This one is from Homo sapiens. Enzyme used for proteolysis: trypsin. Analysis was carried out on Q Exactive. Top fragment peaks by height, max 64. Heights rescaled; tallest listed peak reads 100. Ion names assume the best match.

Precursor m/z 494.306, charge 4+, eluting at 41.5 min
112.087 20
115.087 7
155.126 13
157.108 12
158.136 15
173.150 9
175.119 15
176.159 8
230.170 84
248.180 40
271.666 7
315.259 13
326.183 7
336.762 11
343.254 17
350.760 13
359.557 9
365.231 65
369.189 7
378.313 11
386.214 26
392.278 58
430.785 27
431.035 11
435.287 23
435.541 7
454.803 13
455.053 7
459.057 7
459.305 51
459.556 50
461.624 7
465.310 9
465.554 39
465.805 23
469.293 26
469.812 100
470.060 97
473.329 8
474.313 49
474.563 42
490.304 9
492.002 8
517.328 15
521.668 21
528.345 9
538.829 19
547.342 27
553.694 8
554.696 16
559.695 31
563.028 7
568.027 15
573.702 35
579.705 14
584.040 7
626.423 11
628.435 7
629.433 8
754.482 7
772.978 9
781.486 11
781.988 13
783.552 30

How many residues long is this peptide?
The peptide is 11 residues long.

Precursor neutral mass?
It is 1973.195 Da, since (m/z − 1.00728) × 4 gives that value.

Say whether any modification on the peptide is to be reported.
Yes; a TMT 6/10/11-plex tag on the N-terminus, a TMT 6/10/11-plex tag on K2, phosphorylation on T3 and a TMT 6/10/11-plex tag on K6.

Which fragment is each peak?
mz,ion
175.119,y1 +R
386.214,y4 +PGG
547.342,y8²⁺
365.231,y8³⁺
343.254,b1 +(tmt)-I
350.760,b2²⁺ +K(tmt)
157.108,y1-H2O
369.189,y4-NH3
490.304,y7-NH3²⁺
538.829,y8-NH3²⁺
783.552,b3-H3PO4
392.278,b3-H3PO4²⁺
315.259,a1
469.812,precursor-H3PO4⁴⁺
112.087,Imm-R-NH3
230.170,cleaved tag
470.060,precursor-H3PO4⁴⁺ 13C

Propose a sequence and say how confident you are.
{"(tmt)-IK(tmt)T(ph)PPK(tmt)RPGGR": 0.99}